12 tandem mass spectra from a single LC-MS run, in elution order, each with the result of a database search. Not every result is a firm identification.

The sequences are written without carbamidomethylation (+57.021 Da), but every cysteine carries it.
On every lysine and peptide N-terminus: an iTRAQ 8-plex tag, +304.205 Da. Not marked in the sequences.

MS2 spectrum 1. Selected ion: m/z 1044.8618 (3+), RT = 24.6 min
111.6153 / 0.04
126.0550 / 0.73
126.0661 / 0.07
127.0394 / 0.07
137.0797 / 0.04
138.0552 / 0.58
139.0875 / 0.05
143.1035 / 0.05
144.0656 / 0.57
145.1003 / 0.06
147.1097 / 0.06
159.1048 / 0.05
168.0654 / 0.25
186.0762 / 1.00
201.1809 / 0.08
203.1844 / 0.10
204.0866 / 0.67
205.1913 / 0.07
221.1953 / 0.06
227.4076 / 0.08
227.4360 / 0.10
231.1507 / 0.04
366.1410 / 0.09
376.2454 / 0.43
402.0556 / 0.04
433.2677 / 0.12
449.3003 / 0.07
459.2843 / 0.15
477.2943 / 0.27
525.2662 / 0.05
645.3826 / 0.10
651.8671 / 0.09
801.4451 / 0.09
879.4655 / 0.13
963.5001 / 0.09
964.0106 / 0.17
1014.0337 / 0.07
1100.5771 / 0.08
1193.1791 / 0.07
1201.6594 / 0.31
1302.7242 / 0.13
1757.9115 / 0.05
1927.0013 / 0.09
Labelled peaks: no assignments
Peptide call: no reliable match

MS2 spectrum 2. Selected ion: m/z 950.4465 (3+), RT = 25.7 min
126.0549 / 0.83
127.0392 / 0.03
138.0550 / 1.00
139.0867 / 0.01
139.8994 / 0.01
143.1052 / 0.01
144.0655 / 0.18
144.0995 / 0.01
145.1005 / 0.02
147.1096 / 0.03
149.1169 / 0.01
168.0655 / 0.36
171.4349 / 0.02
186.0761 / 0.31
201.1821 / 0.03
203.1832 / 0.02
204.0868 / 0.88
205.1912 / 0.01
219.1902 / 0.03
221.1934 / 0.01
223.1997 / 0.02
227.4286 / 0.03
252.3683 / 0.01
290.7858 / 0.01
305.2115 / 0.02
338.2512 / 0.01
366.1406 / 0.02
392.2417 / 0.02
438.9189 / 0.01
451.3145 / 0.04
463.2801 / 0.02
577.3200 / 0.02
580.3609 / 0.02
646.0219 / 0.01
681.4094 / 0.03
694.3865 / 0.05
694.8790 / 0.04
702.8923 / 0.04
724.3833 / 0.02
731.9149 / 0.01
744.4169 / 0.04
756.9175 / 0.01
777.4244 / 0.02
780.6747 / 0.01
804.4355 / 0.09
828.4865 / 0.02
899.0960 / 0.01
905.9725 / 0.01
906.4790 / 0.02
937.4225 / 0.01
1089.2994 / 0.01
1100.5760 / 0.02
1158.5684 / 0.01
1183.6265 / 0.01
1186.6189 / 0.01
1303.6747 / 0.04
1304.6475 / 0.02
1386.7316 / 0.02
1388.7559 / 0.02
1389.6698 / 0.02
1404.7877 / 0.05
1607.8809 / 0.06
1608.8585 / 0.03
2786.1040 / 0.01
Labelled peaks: ox HexNAc fragment (138.0550), ox HexNAc fragment (144.0655), ox HexNAc-2H2O (168.0655), ox HexNAc-H2O (186.0761), ox HexNAc (204.0868), tag ion (305.2115), ox HexHexNAc (366.1406), b1 (392.2417), y1 (451.3145), b2 (463.2801), b3 (577.3200), y2 (580.3609), y3 (681.4094), Y0²⁺ (702.8923), b4 (724.3833), Y1²⁺ (804.4355), y4 (828.4865), Y2²⁺ (905.9725), Y2²⁺ M+1 (906.4790), Y0 (1404.7877), Y1 (1607.8809)
Peptide call: SANFTEK with an N-glycan of about 1445 Da, composition not settled
Probability correct: 0.90

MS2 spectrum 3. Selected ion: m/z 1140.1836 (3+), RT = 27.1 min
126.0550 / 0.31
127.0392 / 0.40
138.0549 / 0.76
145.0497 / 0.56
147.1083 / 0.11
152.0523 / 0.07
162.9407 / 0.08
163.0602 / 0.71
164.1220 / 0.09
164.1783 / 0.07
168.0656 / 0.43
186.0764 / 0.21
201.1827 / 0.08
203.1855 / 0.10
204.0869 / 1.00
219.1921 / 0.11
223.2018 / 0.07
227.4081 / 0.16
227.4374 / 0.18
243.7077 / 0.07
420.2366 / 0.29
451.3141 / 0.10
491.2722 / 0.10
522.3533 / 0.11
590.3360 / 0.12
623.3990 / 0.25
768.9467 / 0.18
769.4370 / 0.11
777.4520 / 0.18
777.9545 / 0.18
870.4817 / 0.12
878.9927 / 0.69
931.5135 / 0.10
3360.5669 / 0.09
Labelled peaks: ox HexNAc fragment (138.0549), ox HexNAc-2H2O (168.0656), ox HexNAc-H2O (186.0764), ox HexNAc (204.0869), b1 (420.2366), y1 (451.3141), b2 (491.2722), y2 (522.3533), b3 (590.3360), y3 (623.3990), Y0²⁺ (777.4520), Y0²⁺ M+1 (777.9545), Y1²⁺ (878.9927), b6 (931.5135)
Peptide call: DAVNN[+1864.6342]ITAK
Probability correct: 0.90

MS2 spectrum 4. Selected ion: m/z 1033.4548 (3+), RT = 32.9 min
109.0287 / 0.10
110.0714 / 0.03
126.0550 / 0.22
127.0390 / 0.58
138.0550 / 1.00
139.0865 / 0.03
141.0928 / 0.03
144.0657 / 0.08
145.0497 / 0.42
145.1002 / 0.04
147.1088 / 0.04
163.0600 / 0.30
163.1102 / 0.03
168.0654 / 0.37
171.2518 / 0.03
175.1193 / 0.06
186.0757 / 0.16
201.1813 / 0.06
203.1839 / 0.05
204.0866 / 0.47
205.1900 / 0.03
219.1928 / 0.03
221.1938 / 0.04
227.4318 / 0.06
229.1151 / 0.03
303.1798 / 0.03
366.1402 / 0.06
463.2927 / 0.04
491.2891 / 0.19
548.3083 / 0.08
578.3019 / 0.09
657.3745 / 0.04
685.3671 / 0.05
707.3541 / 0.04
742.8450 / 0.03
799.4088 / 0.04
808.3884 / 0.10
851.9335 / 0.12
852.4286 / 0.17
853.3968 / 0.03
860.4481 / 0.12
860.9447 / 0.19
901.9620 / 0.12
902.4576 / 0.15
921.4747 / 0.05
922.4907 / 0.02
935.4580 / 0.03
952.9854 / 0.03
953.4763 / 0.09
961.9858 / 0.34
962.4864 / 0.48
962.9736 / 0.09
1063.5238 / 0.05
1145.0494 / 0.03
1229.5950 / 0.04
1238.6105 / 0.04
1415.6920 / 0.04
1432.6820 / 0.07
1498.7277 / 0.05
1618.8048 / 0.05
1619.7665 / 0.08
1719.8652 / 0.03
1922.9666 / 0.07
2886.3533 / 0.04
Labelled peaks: imm(H) (110.0714), ox HexNAc fragment (138.0550), ox HexNAc fragment (144.0657), ox HexNAc-2H2O (168.0654), y1 (175.1193), ox HexNAc-H2O (186.0757), ox HexNAc (204.0866), y2 (303.1798), ox HexHexNAc (366.1402), a1 (463.2927), b1 (491.2891), b2 (548.3083), y4 (578.3019), a3 (657.3745), b3 (685.3671), b4 (799.4088), y6 (808.3884), Y0²⁺ (860.4481), Y0²⁺ M+1 (860.9447), y7 (921.4747), Y1²⁺ (961.9858), Y1²⁺ M+1 (962.4864), Y2²⁺ (1063.5238), y10 (1229.5950), Y0 (1719.8652), Y1 (1922.9666)
Peptide call: WGHN[+1378.4757]ITEFQQR
Probability correct: 0.90

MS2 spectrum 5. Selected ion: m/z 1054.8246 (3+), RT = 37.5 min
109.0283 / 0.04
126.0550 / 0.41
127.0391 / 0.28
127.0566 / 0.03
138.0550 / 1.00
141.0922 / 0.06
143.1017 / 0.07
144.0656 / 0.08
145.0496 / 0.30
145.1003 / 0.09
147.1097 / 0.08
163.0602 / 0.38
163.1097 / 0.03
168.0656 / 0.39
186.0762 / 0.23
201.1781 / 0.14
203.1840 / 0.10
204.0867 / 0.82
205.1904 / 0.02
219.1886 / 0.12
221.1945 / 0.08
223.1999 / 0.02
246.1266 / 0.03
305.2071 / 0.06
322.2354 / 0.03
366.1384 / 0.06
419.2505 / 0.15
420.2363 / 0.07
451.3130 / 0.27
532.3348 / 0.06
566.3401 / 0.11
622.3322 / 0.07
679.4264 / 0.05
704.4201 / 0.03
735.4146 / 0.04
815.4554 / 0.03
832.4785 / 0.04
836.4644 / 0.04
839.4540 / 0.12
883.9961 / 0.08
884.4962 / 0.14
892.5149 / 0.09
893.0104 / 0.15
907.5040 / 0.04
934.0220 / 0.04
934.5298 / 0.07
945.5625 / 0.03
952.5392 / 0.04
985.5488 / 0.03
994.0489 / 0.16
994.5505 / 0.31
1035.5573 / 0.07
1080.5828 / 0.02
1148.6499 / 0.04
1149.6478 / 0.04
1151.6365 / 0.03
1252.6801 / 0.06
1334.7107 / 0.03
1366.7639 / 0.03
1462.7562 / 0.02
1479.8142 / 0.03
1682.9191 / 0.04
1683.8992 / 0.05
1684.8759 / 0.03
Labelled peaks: ox HexNAc fragment (138.0550), ox HexNAc fragment (144.0656), ox HexNAc-2H2O (168.0656), ox HexNAc-H2O (186.0762), ox HexNAc (204.0867), ox HexHexNAc (366.1384), b1 (419.2505), y4²⁺ (420.2363), y1 (451.3130), b2 (532.3348), y2 (566.3401), y3 (679.4264), b4 (704.4201), b5-NH3 (815.4554), b5 (832.4785), y4 (839.4540), Y0²⁺ (892.5149), Y0²⁺ M+1 (893.0104), y5-H2O (934.5298), b6 (945.5625), y5 (952.5392), Y1²⁺ (994.0489), Y1²⁺ M+1 (994.5505), y6 (1080.5828), y7 (1151.6365), y8 (1252.6801)
Peptide call: NITAQICIDK carrying about 1378 Da of N-glycan of unsettled composition
Probability correct: 0.90

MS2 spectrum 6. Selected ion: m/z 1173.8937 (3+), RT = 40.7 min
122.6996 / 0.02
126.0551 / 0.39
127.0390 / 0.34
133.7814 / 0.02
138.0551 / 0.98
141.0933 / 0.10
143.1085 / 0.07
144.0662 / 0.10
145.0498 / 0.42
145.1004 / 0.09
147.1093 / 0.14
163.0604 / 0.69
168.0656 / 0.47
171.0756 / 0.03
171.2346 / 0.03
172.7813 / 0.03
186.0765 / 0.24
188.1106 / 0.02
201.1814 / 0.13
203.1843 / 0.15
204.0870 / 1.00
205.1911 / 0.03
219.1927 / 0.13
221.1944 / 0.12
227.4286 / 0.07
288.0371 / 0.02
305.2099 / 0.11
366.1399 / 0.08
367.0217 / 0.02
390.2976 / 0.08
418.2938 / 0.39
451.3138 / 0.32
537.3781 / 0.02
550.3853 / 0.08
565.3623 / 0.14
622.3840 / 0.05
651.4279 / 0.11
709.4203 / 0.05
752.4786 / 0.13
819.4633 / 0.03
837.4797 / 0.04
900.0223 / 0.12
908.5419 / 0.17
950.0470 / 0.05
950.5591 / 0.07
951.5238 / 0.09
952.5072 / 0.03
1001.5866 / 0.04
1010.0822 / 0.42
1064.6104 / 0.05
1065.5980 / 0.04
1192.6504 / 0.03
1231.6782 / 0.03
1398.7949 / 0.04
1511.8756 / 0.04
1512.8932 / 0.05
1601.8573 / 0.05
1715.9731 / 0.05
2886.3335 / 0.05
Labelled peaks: ox HexNAc fragment (138.0551), ox HexNAc fragment (144.0662), ox HexNAc-2H2O (168.0656), ox HexNAc-H2O (186.0765), ox HexNAc (204.0870), tag ion (305.2099), ox HexHexNAc (366.1399), a1 (390.2976), b1 (418.2938), y1 (451.3138), a2 (537.3781), y2 (550.3853), b2 (565.3623), b3 (622.3840), y3 (651.4279), b4 (709.4203), y4 (752.4786), b5-H2O (819.4633), b5 (837.4797), Y0²⁺ (908.5419), b6 (951.5238), Y1²⁺ (1010.0822), b7 (1064.6104), Y3²⁺ (1192.6504), y10 (1398.7949)
Peptide call: IFGSQN[+1702.5813]LTTVK isolated at M+1
Probability correct: 0.90

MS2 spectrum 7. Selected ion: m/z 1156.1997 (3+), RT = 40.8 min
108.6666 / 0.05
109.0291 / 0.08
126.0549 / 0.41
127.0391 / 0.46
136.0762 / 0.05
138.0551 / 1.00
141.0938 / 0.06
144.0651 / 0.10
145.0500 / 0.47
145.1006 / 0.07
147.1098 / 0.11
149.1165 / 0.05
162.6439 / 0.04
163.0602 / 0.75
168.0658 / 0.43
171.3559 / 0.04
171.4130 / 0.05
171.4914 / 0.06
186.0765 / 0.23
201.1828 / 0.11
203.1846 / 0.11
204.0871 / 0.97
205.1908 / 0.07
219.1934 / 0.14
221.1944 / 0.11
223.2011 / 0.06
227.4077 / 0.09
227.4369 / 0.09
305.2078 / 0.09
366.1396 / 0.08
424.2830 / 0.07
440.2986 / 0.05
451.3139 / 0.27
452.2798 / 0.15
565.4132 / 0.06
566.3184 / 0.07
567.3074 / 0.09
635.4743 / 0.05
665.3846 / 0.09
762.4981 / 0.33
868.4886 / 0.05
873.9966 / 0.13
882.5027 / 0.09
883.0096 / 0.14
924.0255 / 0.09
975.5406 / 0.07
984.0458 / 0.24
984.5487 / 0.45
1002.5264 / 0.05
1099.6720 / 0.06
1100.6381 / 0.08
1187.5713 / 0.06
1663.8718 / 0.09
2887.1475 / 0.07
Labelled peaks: imm(Y) (136.0762), ox HexNAc fragment (138.0551), ox HexNAc fragment (144.0651), ox HexNAc-2H2O (168.0658), ox HexNAc-H2O (186.0765), ox HexNAc (204.0871), tag ion (305.2078), ox HexHexNAc (366.1396), a1 (424.2830), y1 (451.3139), b1 (452.2798), b2 (566.3184), b3 (665.3846), y4 (762.4981), Y0²⁺ (882.5027), Y0²⁺ M+1 (883.0096), Y1²⁺ (984.0458), Y1²⁺ M+1 (984.5487), b6 (1002.5264)
Peptide call: FN[+1702.5813]VSSYPTLK
Probability correct: 0.90

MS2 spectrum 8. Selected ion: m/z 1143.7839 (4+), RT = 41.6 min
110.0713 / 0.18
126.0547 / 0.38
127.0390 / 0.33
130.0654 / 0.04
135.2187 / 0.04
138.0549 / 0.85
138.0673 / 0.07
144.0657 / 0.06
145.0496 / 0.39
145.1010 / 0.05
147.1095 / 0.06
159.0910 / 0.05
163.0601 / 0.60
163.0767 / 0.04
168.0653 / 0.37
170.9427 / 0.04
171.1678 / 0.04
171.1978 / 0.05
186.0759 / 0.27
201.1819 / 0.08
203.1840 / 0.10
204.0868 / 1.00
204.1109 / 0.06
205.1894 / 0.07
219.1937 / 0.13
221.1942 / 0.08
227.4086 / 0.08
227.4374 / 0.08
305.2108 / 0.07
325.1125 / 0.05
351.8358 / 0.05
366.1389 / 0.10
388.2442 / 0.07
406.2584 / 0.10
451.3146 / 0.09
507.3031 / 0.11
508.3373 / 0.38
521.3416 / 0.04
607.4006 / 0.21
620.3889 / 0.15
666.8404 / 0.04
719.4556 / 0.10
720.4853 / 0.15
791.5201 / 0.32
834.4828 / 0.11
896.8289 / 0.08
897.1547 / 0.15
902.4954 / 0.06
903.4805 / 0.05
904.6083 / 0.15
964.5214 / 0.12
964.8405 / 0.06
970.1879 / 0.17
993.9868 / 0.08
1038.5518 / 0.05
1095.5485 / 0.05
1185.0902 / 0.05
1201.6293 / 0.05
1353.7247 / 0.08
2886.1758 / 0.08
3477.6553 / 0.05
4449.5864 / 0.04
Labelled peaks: no assignments
Peptide call: none found

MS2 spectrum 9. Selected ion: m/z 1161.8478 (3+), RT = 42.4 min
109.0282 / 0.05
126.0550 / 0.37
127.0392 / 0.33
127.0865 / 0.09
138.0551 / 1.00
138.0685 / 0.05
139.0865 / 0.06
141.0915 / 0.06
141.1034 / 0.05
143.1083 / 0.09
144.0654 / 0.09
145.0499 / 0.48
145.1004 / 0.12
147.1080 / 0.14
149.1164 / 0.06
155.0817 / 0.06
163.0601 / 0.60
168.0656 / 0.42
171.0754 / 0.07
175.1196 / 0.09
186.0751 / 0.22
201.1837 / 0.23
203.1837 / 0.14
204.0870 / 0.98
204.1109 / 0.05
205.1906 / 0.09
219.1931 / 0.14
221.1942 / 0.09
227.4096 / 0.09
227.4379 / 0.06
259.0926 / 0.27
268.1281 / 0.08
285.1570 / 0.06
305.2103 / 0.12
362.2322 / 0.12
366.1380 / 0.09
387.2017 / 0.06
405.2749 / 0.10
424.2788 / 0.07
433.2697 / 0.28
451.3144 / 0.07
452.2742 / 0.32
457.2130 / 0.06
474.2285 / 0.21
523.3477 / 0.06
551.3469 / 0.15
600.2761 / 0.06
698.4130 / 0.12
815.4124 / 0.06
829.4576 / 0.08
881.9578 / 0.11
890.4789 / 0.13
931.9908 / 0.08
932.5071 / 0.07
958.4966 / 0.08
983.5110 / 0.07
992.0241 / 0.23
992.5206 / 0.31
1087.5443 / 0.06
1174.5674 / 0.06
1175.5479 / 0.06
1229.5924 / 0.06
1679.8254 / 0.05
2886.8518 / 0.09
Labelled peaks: ox HexNAc fragment (138.0551), ox HexNAc fragment (144.0654), ox HexNAc-2H2O (168.0656), ox HexNAc-H2O (186.0751), ox HexNAc (204.0870), int(EE) (259.0926), tag ion (305.2103), ox HexHexNAc (366.1380), a1 (424.2788), y1 (451.3144), b1 (452.2742), a2 (523.3477), b2 (551.3469), b3 (698.4130), b4 (829.4576), Y0²⁺ (890.4789), b5 (958.4966), Y1²⁺ (992.0241), Y1²⁺ M+1 (992.5206), b6 (1087.5443), Y3²⁺ (1174.5674), y8 (1229.5924)
Peptide call: FVFMEEGAN[+1702.5813]K isolated at M+1
Probability correct: 0.90

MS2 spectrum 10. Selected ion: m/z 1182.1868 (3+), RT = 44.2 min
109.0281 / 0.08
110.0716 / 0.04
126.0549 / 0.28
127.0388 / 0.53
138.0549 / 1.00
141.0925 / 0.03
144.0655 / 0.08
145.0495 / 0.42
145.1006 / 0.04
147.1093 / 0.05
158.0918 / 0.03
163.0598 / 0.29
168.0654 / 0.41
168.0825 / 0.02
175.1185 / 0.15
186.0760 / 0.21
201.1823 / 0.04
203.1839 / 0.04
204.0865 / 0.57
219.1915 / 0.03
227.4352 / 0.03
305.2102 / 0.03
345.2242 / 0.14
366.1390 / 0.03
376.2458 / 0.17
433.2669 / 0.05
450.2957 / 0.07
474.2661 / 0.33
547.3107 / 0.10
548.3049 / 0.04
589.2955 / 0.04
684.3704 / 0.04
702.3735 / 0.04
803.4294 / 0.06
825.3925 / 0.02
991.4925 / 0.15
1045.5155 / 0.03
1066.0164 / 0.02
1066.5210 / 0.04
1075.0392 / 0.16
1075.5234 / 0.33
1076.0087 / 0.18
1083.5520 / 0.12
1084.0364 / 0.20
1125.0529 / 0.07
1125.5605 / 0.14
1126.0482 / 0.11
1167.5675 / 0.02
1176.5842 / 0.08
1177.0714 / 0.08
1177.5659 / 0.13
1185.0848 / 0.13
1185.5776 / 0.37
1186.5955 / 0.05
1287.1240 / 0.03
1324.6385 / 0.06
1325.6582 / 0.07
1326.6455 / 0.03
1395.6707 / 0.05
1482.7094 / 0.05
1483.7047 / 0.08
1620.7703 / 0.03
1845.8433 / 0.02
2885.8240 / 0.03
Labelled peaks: imm(H) (110.0716), ox HexNAc fragment (138.0549), ox HexNAc fragment (144.0655), y1-NH3 (158.0918), ox HexNAc-2H2O (168.0654), y1 (175.1185), ox HexNAc-H2O (186.0760), ox HexNAc (204.0865), tag ion (305.2102), y3 (345.2242), ox HexHexNAc (366.1390), b1 (376.2458), b2 (433.2669), y4 (474.2661), b3 (547.3107), y5 (589.2955), b4 (684.3704), y6 (702.3735), y7 (803.4294), y9 (991.4925), Y0²⁺ (1083.5520), y10 (1177.5659), Y1²⁺ (1185.0848), y11 (1324.6385), y12 (1395.6707), y13 (1482.7094), y13 M+1 (1483.7047)
Peptide call: AGN[+1378.4757]HSAFWGMTLDEGIR
Probability correct: 0.90

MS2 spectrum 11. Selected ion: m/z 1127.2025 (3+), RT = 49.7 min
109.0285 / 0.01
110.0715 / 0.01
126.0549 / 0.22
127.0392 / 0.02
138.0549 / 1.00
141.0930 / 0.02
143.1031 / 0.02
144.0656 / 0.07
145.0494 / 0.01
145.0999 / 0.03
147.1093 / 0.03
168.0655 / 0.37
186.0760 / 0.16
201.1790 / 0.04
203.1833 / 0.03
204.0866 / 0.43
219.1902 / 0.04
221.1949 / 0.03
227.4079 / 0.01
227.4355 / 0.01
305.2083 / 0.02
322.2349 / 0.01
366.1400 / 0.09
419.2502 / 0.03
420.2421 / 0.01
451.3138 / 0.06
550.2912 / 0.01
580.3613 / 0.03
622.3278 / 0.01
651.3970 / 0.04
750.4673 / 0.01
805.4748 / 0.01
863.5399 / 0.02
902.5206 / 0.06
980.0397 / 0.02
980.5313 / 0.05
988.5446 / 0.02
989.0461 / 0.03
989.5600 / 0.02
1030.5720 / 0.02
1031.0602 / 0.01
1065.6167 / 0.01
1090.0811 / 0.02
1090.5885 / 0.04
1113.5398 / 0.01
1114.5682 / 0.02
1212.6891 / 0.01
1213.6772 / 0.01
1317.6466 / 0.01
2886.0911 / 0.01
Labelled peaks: ox HexNAc fragment (138.0549), ox HexNAc fragment (144.0656), ox HexNAc-2H2O (168.0655), ox HexNAc-H2O (186.0760), ox HexNAc (204.0866), ox HexHexNAc (366.1400), b1 (419.2502), y1 (451.3138), b2 (550.2912), y2 (580.3613), y3 (651.3970), y4 (750.4673), y5 (863.5399), b6-H2O (980.5313), Y0²⁺ (988.5446), Y0²⁺ M+1 (989.0461), y7 (1065.6167), Y1²⁺ (1090.0811), b7 (1113.5398), y8 (1212.6891)
Peptide call: NMTLFSDLVAEK plus an N-glycan near 1403 Da; its composition is open
Probability correct: 0.90

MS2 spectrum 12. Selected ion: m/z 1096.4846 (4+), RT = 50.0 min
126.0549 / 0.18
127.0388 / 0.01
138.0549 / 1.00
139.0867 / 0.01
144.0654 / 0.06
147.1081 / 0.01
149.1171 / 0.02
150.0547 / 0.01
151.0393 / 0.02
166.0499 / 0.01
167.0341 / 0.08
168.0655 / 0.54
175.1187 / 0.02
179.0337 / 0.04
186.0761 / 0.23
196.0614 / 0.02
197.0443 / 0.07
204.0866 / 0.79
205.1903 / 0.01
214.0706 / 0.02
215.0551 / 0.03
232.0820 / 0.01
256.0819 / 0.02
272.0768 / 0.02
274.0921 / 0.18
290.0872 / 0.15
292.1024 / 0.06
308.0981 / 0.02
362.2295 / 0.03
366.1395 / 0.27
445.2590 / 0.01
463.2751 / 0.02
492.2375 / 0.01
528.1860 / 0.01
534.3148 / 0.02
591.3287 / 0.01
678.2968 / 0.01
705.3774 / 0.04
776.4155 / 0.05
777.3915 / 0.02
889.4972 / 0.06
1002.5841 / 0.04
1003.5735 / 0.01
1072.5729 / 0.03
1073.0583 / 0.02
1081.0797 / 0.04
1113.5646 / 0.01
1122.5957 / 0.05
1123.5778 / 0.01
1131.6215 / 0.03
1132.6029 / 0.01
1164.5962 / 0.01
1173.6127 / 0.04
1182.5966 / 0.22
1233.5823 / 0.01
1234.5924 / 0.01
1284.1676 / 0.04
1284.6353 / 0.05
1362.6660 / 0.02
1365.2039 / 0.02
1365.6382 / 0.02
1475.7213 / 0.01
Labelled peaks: ox HexNAc fragment (138.0549), ox HexNAc fragment (144.0654), ox HexNAc-2H2O (168.0655), y1 (175.1187), ox HexNAc-H2O (186.0761), ox HexNAc (204.0866), ox NeuAc-H2O (274.0921), ox NeuGc-H2O (290.0872), ox NeuAc (292.1024), ox NeuGc (308.0981), b1 (362.2295), ox HexHexNAc (366.1395), b2 (463.2751), ox Hex2HexNAc (528.1860), b3 (534.3148), b4 (591.3287), b5 (705.3774), b6 (776.4155), y15-NH3²⁺ (777.3915), b7 (889.4972), b8 (1002.5841), Y0²⁺ (1081.0797), b9 (1131.6215), Y1²⁺ (1182.5966), Y2²⁺ (1284.1676)
Peptide call: GTAGNALIEGASQLVGEN[+2220.7674]R isolated at M+1
Probability correct: 0.90

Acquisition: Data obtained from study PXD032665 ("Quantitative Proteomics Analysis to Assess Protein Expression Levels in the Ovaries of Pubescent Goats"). The sample was obtained from Capra hircus. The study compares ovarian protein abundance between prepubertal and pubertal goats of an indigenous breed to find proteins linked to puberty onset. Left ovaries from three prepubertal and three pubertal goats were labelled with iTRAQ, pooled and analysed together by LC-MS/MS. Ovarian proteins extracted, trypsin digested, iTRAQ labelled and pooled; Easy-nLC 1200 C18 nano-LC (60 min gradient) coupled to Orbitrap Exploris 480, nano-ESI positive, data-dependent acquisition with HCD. Conditions of this sample: strain: Anhui white goat; material: ovary; itraq mix: prepubertal and pubertal ovaries. The digest was prepared with trypsin.